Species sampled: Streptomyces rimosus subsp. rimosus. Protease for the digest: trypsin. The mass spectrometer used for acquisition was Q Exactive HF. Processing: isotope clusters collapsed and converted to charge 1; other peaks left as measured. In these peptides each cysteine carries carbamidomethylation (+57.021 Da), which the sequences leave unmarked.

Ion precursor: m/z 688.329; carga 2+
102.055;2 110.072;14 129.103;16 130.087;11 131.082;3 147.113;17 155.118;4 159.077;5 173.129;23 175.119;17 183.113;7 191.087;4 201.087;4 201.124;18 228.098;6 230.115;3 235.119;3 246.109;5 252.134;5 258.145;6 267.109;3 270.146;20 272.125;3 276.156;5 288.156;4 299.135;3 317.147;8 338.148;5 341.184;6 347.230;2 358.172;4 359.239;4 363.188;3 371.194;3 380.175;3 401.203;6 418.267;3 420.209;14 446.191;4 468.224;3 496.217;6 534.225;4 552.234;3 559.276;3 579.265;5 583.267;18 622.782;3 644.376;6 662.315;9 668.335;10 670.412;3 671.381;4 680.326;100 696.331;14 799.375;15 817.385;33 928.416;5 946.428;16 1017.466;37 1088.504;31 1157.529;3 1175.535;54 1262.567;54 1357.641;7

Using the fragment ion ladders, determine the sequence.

Precursor record: m/z 688.329 | charge 2+ | neutral mass 1374.643 Da.

Reading the y ions from the C-terminus, with water plus a proton (19.018) as the start:
y1 147.113: +128.095 = K
y2 276.156: +129.043 = E
y3 363.188: +87.032 = S
y4 420.209: +57.021 = G
y6 680.326: +260.117 = a gap that fits L/I + M(+15.99), or P + Y (order open)
y7 817.385: +137.059 = H
y8 946.428: +129.043 = E
y9 1017.466: +71.038 = A
y10 1088.504: +71.038 = A
y11 1175.535: +87.031 = S
y12 1262.567: +87.032 = S
The whole peptide (MH+) lies 113.08 above the last y ion, matching L/I

Beginning at a proton (1.007), read the b ions from the N-terminus:
b2 201.124: +200.117 = a gap that fits L/I + S, or T + V (order open)
b3 288.156: +87.032 = S
b? 559.276: +271.120 = a gap that fits D + R (order open)
b? 696.331: +137.055 = H

Result: LSSAAEH[260.117]GSEK, incomplete where a mass is shown. I and L are not distinguished.

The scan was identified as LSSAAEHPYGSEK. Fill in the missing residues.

260.117: PY, 260.116 by calculation
Total: 1374.642 Da calculated, 1374.643 Da from the precursor.

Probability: 99%
Annotated peaks: immonium E (102.055); immonium H (110.072); y1-H2O (129.103); y1-NH3 (130.087); SA-CO internal (131.082); y1 (147.113); SA internal (159.077); a2 (173.129); b2-H2O (183.113); AE internal (201.087); b2 (201.124); SSA-H2O internal (228.098); SAA internal (230.115); HP internal (235.119); SSA internal (246.109); y2-H2O (258.145); EH internal (267.109); b3-H2O (270.146); AAE internal (272.125); y2 (276.156); b3 (288.156); SSAA internal (317.147); AEH internal (338.148); b4-H2O (341.184); y3 (363.188); y4 (420.209); b6 (559.276); y11-H2O++ (579.265); y12-H2O++ (622.782); y6-H2O (662.315); a7 (668.335); y6 (680.326); b7 (696.331); y7-H2O (799.375); y7 (817.385); y8-H2O (928.416); y8 (946.428); y9 (1017.466); y10 (1088.504); y11-H2O (1157.529); y11 (1175.535); y12 (1262.567)